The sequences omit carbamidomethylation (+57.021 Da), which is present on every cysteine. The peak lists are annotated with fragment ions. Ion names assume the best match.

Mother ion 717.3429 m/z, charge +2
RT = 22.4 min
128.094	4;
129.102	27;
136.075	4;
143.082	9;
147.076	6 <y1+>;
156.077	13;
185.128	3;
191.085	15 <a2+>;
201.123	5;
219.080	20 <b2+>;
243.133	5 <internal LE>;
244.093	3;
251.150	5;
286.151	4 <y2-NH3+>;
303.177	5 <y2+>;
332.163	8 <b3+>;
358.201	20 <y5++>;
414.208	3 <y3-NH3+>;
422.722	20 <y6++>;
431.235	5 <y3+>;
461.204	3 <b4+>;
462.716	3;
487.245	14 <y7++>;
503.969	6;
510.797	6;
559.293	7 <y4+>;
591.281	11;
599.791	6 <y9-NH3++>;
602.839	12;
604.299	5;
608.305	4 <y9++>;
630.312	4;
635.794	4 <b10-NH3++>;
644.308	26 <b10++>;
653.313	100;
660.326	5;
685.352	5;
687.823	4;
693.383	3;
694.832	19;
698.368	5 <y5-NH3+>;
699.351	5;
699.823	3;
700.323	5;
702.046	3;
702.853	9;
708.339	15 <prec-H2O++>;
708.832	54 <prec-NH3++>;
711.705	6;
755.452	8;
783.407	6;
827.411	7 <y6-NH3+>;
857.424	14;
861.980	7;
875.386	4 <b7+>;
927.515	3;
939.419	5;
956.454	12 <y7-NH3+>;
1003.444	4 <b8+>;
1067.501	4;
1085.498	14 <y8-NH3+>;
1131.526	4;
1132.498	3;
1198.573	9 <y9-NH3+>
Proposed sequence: SMLEEERQQRQ
Chance of being right: 99%
Could also be: none
Mods: none
Intensity explained: 47%
Backbone bonds with an ion: 9 of 10
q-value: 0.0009
Neutral mass: 1432.671 Da
Termini: one end was not made by the enzyme
Order not shown by the fragments: S1-M2

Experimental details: Sample source (organism): Homo sapiens. Sample details: strain: HEK 293T; extract: chymotrypsin digest. Proteolysis: chymotrypsin. These are HCD spectra acquired on Q Exactive.